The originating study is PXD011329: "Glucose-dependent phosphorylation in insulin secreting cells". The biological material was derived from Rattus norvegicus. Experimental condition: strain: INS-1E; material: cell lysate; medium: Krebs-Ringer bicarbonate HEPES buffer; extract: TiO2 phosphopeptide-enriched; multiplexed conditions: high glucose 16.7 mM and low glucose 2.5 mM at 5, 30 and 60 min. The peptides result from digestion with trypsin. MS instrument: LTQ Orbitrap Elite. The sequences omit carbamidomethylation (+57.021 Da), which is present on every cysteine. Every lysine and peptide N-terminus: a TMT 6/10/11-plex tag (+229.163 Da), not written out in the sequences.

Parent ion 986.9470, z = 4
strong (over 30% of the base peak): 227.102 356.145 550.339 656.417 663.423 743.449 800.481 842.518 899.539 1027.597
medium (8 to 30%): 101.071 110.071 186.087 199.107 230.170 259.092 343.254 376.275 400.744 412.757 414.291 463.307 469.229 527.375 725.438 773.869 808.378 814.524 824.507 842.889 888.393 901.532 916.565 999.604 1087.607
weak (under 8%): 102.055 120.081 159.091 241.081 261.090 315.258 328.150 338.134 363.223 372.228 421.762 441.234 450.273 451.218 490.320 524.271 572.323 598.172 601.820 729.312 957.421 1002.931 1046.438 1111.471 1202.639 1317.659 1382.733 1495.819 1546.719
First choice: IALESVGQPEELMESDNCS(+79.97)GGDDDWTHLSSK
Confidence: 0.98
PTMs: phosphorylation on S19
Explained intensity: 89%
Bonds covered: 20 of 30
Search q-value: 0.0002
Neutral mass: 3943.759 Da
Order taken from the database: P9-E11, M13-S19, G20-D22
Assigned peaks:
376.28  y1
463.31  y2
550.34  y3
663.42  y4
800.48  y5
400.74  y5^2
901.53  y6
1087.61  y7
1202.64  y8
601.82  y8^2
1317.66  y9
1546.72  y12
773.87  y12^2
343.25  b1
414.29  b2
527.38  b3
656.42  b4
743.45  b5
842.52  b6
899.54  b7
1027.60  b8
1382.73  b11
1495.82  b12
808.38  y13-98^2
888.39  y14-98^2
1002.93  y16-98^2
1046.44  y17-98^2
725.44  b5-18
824.51  b6-18
315.26  a1
814.52  a6
999.60  a8
186.09  int GQ
199.11  int PE-28
227.10  int PE
241.08  int EE-18
259.09  int EE
261.09  int ME
338.13  int PEE-18
356.15  int PEE
469.23  int PEEL
729.31  int PEELME
101.07  immonium Q
102.06  immonium E
110.07  immonium H
159.09  immonium W
230.17  whole tag